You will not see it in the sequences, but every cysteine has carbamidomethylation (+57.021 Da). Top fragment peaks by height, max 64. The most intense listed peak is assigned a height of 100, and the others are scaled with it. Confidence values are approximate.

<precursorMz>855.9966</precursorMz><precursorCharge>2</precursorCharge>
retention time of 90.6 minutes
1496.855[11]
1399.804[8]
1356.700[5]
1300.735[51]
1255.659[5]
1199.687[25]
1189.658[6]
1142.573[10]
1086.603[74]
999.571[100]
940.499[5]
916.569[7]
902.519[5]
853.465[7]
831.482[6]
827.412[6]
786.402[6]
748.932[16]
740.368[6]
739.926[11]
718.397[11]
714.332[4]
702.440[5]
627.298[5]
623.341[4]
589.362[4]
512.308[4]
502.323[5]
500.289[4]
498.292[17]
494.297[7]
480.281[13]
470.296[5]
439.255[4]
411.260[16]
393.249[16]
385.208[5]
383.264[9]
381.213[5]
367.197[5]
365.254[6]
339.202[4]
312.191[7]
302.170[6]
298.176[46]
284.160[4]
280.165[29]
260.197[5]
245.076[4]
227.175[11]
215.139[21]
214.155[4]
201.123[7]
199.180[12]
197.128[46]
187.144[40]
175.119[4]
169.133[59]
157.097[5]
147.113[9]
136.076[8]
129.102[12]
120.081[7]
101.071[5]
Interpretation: TLPVTLSPALSQ(+0.98)ELLK (0.99)
Modifications: deamidation on Q12; Elemental formula: C78H135N17O25; Precursor neutral mass: 1709.979 Da; Order taken from the database: T1-L2, S11-Q12, E13-L14
Annotation: y9 at 999.571; y10 at 1086.603; y12 at 1300.735; internal-PVT at 298.176; b2-H2O at 197.128; a2 at 187.144; internal-PVT-H2O at 280.165; y11 at 1199.687; b2 at 215.139; internal-PVTLS at 498.292; b4 at 411.260; y14++ at 748.932; b4-H2O at 393.249; y1-H2O at 129.102; internal-LL-CO at 199.180; y14-H2O++ at 739.926; y14 at 1496.855; internal-LL at 227.175; y6 at 718.397; y1 at 147.113; a4 at 383.264; y13 at 1399.804; b3 at 312.191; b5-H2O at 494.297; internal-VT at 201.123; y7 at 831.482; internal-TLS at 302.170; y4 at 502.323; y8 at 902.519; y2 at 260.197; internal-PALSQ(+0.98)E at 627.298; y9++ at 500.289; b5 at 512.308; internal-TLS-H2O at 284.160

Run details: The sample was prepared from Homo sapiens. The sample: material: saliva; clinical group: healthy; fraction: 6. Ion dissociation was performed by HCD.